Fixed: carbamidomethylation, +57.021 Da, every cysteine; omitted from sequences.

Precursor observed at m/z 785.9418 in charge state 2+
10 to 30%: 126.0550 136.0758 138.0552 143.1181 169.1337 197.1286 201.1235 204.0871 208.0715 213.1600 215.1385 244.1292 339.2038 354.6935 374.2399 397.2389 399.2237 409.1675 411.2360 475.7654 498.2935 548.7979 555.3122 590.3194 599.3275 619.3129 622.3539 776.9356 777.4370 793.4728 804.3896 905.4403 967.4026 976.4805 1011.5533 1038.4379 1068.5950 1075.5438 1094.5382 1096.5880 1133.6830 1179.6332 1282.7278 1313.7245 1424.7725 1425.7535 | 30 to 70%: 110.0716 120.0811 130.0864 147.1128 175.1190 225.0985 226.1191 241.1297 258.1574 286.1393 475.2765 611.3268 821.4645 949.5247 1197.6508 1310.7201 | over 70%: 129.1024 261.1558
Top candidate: TRPAANPIQFTLNK
Certainty: 99%
Alternative assignments: -
Monoisotopic mass: 1569.8627 Da
Mass error: +4.0 ppm
Share of listed intensity explained: 60%
Bonds covered: 9 of 13
Source protein: Ribonucleoside-diphosphate reductase large subunit (RRM1, P23921)
Position in protein: 741-754
Species: Homo sapiens
Neutral mass: 1569.869 Da
Order not shown by the fragments: T1-R2, P3-N6
Ions assigned:
m/z 120.0811: immonium F
m/z 129.1024: y1-H2O
m/z 130.0864: y1-NH3
m/z 147.1128: y1
m/z 197.1286: internal TL-H2O
m/z 215.1385: internal TL
m/z 241.1297: b2-NH3
m/z 244.1292: y2-NH3
m/z 258.1574: b2
m/z 261.1558: y2
m/z 339.2038: internal PIQ
m/z 354.6935: b7++
m/z 374.2399: y3
m/z 411.2360: b8++
m/z 548.7979: b10++
m/z 590.3194: b11-H2O++
m/z 599.3275: b11++
m/z 611.3268: b6
m/z 622.3539: y5
m/z 776.9356: prec-H2O++
m/z 777.4370: prec-NH3++
m/z 793.4728: a8
m/z 821.4645: b8
m/z 949.5247: b9
m/z 1068.5950: a10
m/z 1096.5880: b10
m/z 1179.6332: b11-H2O
m/z 1197.6508: b11
m/z 1282.7278: a12
m/z 1310.7201: b12
m/z 1313.7245: y12
m/z 1424.7725: b13

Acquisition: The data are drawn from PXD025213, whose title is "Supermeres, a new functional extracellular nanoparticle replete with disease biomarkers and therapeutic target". Sample source (organism): Homo sapiens. Proteins were proteolysed with trypsin. Instrument used: Q Exactive Plus. Fragmentation used: HCD.